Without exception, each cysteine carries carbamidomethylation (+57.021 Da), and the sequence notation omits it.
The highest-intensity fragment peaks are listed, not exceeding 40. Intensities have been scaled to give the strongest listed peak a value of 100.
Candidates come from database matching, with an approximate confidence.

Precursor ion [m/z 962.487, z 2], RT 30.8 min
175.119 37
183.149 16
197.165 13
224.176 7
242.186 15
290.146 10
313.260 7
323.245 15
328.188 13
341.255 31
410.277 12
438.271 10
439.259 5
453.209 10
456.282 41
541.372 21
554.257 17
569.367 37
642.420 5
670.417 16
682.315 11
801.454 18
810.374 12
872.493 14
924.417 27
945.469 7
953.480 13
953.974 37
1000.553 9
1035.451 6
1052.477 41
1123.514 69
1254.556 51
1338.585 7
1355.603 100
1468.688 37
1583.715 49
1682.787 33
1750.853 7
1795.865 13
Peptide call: KLVDITMAQNQQTYDR, 0.99
Modified residues: none
Molecular formula: C81H134N24O28S
Calculated mass: 1922.9520 Da
Bond coverage: 15 of 15
Order not shown by the fragments: none
Fragment assignments:
y1 175.119
b2-H2O 224.176
b2 242.186
y2 290.146
a3 313.260
b3-H2O 323.245
internal LVD 328.188
b3 341.255
b4-H2O 438.271
b4-NH3 439.259
y3 453.209
b4 456.282
a5 541.372
y4 554.257
b5 569.367
a6 642.420
b6 670.417
y5 682.315
b7 801.454
y6 810.374
b8 872.493
y7 924.417
precursor-H2O 2+ 953.480
precursor-NH3 2+ 953.974
b9 1000.553
y8-NH3 1035.451
y8 1052.477
y9 1123.514
y10 1254.556
y11-NH3 1338.585
y11 1355.603
y12 1468.688
y13 1583.715
y14 1682.787
y15 1795.865

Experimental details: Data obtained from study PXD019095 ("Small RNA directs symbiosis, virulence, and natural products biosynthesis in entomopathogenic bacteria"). This sample is of Photorhabdus laumondii origin. The peptides come from proteins digested with trypsin. What were the spectra measured on? Q Exactive.